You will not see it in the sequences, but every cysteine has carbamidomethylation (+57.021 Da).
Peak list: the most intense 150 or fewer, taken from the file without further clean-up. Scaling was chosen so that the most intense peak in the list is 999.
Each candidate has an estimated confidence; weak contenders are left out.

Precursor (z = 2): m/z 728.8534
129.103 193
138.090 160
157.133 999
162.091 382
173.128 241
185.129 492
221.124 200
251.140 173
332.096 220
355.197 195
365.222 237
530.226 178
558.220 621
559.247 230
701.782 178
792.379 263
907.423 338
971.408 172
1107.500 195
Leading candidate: AITSIDGM(ox)TADFAK
Confidence: 0.60
Competing matches: anything else (0.40)
Annotated peaks: 157.133 = a2; 185.129 = b2; 365.222 = y3; 355.197 = b4-H2O; 129.103 = y1-H2O; 971.408 = y9

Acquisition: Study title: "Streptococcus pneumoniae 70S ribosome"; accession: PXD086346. Sample source (organism): Streptococcus pneumoniae TIGR4. The study checks for ribosomal protein bL27 and its N-terminal processing in purified 70S ribosomes of Streptococcus pneumoniae. Ribosomes from wild-type TIGR4 are compared with those from a TIGR4 mutant lacking the Prp protease, one run each. The protein sample was treated with trypsin for digestion. For these measurements the instrument was Q Exactive HF.